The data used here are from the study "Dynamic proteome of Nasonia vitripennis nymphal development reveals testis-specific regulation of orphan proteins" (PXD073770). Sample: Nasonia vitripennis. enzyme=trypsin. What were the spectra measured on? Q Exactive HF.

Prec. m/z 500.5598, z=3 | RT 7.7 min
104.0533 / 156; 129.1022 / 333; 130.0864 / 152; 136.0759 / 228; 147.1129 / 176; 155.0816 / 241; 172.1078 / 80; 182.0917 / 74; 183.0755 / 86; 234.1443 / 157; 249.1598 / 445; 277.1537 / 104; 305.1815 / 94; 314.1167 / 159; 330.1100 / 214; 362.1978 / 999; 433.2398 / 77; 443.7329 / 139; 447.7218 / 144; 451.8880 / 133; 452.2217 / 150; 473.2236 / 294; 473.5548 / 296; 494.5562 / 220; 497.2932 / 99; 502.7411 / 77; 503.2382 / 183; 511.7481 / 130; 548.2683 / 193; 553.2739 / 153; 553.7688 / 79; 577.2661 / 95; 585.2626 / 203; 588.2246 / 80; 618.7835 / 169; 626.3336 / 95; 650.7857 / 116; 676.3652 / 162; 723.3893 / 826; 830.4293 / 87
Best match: QAM[Oxidation]MQAM[Oxidation]KDQASK (confidence 55%) or QAMM[Oxidation]QAM[Oxidation]KDQASK (confidence 40%)
Ions assigned (best match): y1-H2O = 129.1022, p-H2O³⁺ = 494.5562, b3-NH3 = 330.1100, y5 = 548.2683, y9-NH3²⁺ = 503.2382, y1 = 147.1129, y11-CH4SO²⁺ = 618.7835, y6 = 676.3652, y2 = 234.1443, immonium M = 104.0533, y1-NH3 = 130.0864, y8²⁺ = 447.7218, y9²⁺ = 511.7481, y11²⁺ = 650.7857, y10²⁺ = 577.2661, y3 = 305.1815, y8-CH4SO = 830.4293, b2-NH3 = 183.0755, b5-H2O = 588.2246, a2 = 172.1078, y4 = 433.2398, y9-H2O²⁺ = 502.7411, b2-H2O = 182.0917